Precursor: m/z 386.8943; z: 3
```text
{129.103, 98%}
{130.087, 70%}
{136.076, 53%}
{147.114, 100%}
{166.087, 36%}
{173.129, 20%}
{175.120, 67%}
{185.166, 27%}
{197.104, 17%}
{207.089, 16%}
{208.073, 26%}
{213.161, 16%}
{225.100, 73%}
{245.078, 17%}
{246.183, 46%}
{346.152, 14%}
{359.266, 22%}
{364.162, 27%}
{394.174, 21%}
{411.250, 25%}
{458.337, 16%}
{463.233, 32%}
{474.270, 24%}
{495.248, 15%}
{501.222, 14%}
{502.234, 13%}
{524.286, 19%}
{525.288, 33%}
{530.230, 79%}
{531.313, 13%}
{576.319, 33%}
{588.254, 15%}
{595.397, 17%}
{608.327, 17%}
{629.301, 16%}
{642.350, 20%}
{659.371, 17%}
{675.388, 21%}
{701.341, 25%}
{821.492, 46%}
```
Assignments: y1 = 147.114; y2 = 246.183; y3 = 359.266; y4 = 458.337; y5 = 595.397; y7 = 821.492; y7^2 = 411.250; b6 = 701.341; y1-18 = 129.103; y1-17 = 130.087; a2 = 173.129; int. HPE-18 = 346.152; int. HPE = 364.162; int. PEHV = 463.233; int. HPEH = 501.222; int. PEHVL = 576.319; int. PEHVLV = 675.388
ID: LSHPEHVLVK
Match probability: 0.99
PTMs: none; Formula: C53H87N15O14; Calculated monoisotopic mass: 1157.6557 Da; Error: +4.6 ppm; Matched intensity: 49%; Backbone bonds with an ion: 6 of 9; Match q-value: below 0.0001; Precursor neutral mass: 1157.661 Da

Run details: The origin of the sample is Arabidopsis thaliana. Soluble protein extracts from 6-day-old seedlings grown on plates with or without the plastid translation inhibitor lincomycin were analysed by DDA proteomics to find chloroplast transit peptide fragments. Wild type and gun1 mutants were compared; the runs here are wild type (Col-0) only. Proteins were proteolysed with trypsin. Spectrometer: Q Exactive.